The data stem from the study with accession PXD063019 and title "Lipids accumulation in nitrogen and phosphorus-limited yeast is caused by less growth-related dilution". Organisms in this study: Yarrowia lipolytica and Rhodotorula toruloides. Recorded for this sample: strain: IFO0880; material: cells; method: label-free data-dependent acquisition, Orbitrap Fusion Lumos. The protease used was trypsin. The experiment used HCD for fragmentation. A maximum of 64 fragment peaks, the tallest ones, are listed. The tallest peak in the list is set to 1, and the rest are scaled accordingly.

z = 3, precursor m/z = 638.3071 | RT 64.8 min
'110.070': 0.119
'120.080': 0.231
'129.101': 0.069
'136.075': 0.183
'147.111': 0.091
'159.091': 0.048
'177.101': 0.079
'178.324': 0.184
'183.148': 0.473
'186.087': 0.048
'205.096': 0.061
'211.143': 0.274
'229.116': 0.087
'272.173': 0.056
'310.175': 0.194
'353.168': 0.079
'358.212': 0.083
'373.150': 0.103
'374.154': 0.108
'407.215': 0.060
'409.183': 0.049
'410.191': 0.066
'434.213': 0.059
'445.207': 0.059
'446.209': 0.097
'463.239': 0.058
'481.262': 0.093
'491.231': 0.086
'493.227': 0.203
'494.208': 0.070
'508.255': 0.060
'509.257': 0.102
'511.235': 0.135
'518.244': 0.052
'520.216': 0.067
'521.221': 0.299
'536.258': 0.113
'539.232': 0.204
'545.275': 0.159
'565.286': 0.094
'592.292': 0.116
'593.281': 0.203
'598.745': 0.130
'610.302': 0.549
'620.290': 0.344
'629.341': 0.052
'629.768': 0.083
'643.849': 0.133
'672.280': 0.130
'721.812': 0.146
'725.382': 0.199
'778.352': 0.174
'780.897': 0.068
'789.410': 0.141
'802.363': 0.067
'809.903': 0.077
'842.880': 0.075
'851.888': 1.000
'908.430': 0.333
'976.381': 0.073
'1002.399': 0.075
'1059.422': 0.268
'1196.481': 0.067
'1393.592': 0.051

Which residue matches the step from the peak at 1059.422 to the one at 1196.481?
Gap: 137.059 | Match: histidine (H) | Residue mass: 137.059

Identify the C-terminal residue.
Lysine, written K.

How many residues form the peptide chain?
18 amino acid residues.

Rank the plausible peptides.
  PLFLVFHGGSGSSDSDYK	99%

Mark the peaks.
110.070 (immonium H); 120.080 (immonium F); 129.101 (y1-18); 136.075 (immonium Y); 147.111 (y1); 183.148 (a2); 211.143 (b2); 310.175 (y2); 358.212 (b3); 598.745 (y12^2); 672.280 (y13^2); 721.812 (y14^2); 778.352 (y15^2); 842.880 (y16-18^2); 851.888 (y16^2); 908.430 (y17^2); 1002.399 (y10); 1059.422 (y11); 1196.481 (y12)

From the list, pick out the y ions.
y1, y2, y10, y11, y12, y13, y14, y15, y16 and y17.

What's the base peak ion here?
At m/z 851.888: y16^2, corresponding to the last 16 residues (FLVFHGGSGSSDSDYK), charge 2+.

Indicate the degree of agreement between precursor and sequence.
A theoretical m/z of 638.3074 puts the error at -0.4 ppm.

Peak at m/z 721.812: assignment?
The peak at m/z 721.812 is y14^2: the last 14 residues (VFHGGSGSSDSDYK), charge 2+.